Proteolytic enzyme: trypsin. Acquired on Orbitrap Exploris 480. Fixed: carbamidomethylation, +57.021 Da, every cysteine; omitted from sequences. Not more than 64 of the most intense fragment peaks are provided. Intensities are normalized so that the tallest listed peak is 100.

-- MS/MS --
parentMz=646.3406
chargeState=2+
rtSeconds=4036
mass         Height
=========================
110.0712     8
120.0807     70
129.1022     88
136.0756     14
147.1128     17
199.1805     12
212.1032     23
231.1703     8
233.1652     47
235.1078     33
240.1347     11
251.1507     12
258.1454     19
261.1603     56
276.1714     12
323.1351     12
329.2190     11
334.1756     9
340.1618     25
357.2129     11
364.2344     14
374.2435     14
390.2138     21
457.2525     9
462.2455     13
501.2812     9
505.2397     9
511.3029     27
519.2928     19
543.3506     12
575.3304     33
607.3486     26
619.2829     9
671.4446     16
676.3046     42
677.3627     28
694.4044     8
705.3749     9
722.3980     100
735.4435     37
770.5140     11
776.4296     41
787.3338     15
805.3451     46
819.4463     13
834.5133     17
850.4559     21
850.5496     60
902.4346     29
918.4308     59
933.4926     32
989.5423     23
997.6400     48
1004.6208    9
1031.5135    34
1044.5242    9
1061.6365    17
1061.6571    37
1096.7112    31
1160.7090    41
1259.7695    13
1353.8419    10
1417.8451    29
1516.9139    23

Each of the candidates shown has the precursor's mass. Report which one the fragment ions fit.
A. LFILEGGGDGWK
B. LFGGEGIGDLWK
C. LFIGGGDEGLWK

(A)
Matched b and y ion counts: 10 for A, 3 for B and 5 for C.

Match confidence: 0.99
Explained peaks: 129.1022 is y1-H2O | 120.0807 is imm. F | 918.4308 is y9 | 261.1603 is b2 | 233.1652 is a2 | 805.3451 is y8 | 676.3046 is y7 | 1031.5135 is y10 | 390.2138 is y3 | 147.1128 is y1 | 787.3338 is y8-H2O | 374.2435 is b3 | 505.2397 is y4 | 619.2829 is y6
Probably co-isolated: GSFKVSAVVGGLVKTIM[Oxidation]VK [z=3] - 519.2928 is b5 | 607.3486 is y5 | 677.3627 is b7 | 735.4435 is y6 | 776.4296 is b8 | 834.5133 is y7 | 989.5423 is b11 | 1004.6208 is y9 | 1061.6365 is y10 | 1160.7090 is y11 | 1259.7695 is y12 | 1417.8451 is y14 | 1516.9139 is y15